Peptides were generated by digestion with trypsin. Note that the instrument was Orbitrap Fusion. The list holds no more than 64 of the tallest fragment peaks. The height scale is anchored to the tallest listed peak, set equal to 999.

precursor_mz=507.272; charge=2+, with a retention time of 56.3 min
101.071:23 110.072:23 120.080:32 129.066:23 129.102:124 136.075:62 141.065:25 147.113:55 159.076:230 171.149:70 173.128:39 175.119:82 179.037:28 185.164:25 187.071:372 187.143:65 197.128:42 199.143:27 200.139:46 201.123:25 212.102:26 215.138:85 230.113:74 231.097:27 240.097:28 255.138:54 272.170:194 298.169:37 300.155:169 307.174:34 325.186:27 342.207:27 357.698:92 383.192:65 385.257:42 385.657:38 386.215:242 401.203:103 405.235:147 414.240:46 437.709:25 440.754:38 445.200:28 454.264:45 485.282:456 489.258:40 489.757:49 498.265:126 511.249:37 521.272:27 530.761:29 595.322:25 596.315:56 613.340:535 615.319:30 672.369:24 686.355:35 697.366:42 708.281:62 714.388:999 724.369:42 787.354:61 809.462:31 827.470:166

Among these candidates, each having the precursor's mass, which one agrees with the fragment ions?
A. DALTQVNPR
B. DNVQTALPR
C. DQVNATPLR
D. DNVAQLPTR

Answer A: DALTQVNPR. Matches among the b and y ions: 13 for A, 3 for B, 2 for C and 1 for D.

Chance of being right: 0.99
Fragment matches: 101.071 immonium Q, 159.076 a2, 175.119 y1, 187.071 b2, 187.143 internal LT-CO, 197.128 internal LT-H2O, 212.102 internal NP, 215.138 internal LT, 230.113 internal TQ, 272.170 y2, 300.155 b3, 307.174 y5++, 357.698 y6++, 383.192 b4-H2O, 386.215 y3, 401.203 b4, 405.235 y7-H2O++, 414.240 y7++, 440.754 y8-H2O++, 485.282 y4, 498.265 precursor-H2O++, 511.249 b5-H2O, 596.315 y5-NH3, 613.340 y5, 697.366 y6-NH3, 714.388 y6, 809.462 y7-H2O, 827.470 y7